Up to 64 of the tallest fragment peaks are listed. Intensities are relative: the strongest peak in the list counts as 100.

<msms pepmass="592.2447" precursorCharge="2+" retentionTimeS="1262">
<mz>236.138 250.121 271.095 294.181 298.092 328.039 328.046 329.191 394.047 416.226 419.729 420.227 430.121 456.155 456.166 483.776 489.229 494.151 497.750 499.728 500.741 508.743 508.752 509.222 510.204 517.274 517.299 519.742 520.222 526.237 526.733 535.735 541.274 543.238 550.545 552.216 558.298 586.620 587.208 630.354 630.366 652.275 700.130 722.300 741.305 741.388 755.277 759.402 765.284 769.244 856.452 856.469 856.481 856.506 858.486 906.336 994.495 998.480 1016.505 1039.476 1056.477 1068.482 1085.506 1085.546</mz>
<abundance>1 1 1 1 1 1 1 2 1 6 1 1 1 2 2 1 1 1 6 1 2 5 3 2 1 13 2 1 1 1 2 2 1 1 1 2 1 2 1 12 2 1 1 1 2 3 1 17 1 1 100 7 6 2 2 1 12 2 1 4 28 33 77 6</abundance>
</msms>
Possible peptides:
* S[Phospho]C[Carbamidomethyl]PELTSGPR (confidence 99%)
PTMs: phosphorylation on S1 and carbamidomethylation on C2; Chemical formula: C44H75N14O20PS; Calculated mass: 1182.4740 Da; Error: +0.7 ppm; Intensity explained: 41%; Cleavages seen: 7 of 9; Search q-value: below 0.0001; Protein match: Chromatin assembly factor 1 subunit A (CHAF1A, Q13111); Protein positions: 206-215; Organism: Homo sapiens; Measured neutral mass: 1182.475 Da; Stretches of unproven order: G8-R10
Fragment matches: b2 at 328.04, y3 at 329.19, y4 at 416.23, y8-H2O 2+ at 419.73, y8-H2O 2+ 13C at 420.23, b4-H3PO4 at 456.16, y9 2+ at 508.74, y5 at 517.27, y6 at 630.35, y7-H2O at 741.39, y7 at 759.40, y8 at 856.45, y9-H2O at 998.48

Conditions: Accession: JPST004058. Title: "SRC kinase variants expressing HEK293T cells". Material from Homo sapiens was analysed. Conditions of this sample: strain: HEK293T; material: cell lysate; extract: TiO2 phosphopeptide enrichment. Digestion: trypsin.